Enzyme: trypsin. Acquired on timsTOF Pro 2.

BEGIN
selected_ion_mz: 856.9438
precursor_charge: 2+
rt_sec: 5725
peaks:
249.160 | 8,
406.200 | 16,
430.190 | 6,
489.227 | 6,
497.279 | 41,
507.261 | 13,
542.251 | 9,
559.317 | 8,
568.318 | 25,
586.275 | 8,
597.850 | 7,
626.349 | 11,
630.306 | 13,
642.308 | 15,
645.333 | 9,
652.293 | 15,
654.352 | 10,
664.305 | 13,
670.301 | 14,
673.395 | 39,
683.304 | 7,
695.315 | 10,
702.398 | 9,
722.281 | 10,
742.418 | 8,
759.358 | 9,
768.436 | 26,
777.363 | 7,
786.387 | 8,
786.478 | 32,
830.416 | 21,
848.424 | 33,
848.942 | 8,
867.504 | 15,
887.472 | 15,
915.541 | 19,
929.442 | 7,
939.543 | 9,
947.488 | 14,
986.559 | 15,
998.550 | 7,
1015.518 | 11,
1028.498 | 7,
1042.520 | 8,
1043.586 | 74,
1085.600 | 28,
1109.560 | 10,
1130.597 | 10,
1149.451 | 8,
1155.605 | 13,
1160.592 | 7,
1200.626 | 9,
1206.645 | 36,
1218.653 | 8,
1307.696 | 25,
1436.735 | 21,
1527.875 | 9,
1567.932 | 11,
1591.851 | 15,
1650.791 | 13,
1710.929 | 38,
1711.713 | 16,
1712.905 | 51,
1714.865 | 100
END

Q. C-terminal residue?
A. Arginine, R.

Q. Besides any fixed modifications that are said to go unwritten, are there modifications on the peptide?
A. The answer is no.

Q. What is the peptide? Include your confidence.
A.
* YLETYGAELTANVLR (99%)

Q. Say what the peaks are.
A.
249.160 a2
406.200 b3
489.227 b4-H2O
642.308 a5
652.293 b5-H2O
654.352 y12²⁺
670.301 b5
673.395 y6
786.478 y7
848.424 p-NH3²⁺
915.541 y8
986.559 y9
1043.586 y10
1206.645 y11
1307.696 y12
1436.735 y13

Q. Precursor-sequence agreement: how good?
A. The theoretical m/z is 856.9463, which gives an error of -2.9 ppm.

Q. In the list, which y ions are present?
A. y6, y7, y8, y9, y10, y11, y12 and y13.

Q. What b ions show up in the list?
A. b3 and b5.